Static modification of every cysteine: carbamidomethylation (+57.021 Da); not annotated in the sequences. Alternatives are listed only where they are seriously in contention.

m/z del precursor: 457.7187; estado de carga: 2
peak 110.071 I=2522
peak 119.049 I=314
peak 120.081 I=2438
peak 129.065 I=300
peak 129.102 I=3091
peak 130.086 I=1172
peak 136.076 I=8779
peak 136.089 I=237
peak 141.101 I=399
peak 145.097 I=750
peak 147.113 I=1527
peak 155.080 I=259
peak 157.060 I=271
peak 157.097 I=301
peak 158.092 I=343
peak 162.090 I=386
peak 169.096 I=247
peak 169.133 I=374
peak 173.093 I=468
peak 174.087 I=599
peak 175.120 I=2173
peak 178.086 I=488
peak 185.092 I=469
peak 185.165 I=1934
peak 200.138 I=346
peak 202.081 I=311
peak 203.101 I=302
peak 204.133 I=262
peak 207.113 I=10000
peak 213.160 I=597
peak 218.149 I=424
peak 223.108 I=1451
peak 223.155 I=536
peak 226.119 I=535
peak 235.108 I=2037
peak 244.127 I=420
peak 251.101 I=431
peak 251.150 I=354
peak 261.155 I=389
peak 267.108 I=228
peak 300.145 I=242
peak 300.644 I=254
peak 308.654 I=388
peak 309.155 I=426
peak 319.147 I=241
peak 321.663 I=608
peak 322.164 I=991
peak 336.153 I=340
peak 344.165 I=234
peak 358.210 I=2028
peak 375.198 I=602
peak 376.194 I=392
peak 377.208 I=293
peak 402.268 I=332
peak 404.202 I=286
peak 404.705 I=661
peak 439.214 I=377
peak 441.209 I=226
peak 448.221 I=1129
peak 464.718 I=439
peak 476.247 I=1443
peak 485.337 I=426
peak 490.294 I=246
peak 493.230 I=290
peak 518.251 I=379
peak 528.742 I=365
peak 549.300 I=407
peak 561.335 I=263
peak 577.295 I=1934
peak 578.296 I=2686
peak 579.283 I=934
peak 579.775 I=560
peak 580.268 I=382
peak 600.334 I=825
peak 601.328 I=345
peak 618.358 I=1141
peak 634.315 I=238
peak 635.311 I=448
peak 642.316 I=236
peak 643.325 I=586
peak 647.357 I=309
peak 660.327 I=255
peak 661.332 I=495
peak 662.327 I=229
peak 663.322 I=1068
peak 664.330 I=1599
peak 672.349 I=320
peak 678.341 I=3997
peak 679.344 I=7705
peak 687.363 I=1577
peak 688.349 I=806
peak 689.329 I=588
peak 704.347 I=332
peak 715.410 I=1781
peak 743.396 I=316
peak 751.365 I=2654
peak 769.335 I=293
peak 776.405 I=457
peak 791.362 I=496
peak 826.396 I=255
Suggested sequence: YSDM[+15.9949]ALAK
How sure: very high, 99%
Elemental formula: C39H63N9O14S | Precursor mass error: +1.5 ppm | Intensity explained: 25% | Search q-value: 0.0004 | Neutral mass: 913.423 Da
Assigned peaks: 147.113 -> y1, 218.149 -> y2, 402.268 -> y4, 549.300 -> y5, 664.330 -> y6, 751.365 -> y7, 251.101 -> b2, 129.102 -> y1-18, 130.086 -> y1-17, 200.138 -> y2-18, 600.334 -> y6-64, 687.363 -> y7-64, 223.108 -> a2, 136.076 -> imm. Y

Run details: The sample was sourced from Scophthalmus maximus. Conditions of this sample: material: liver lipid droplets; time: 48 hours post-injection; treatment: PBS injection (control). Digestion of the proteins employed trypsin. Measured on Q Exactive HF (HCD).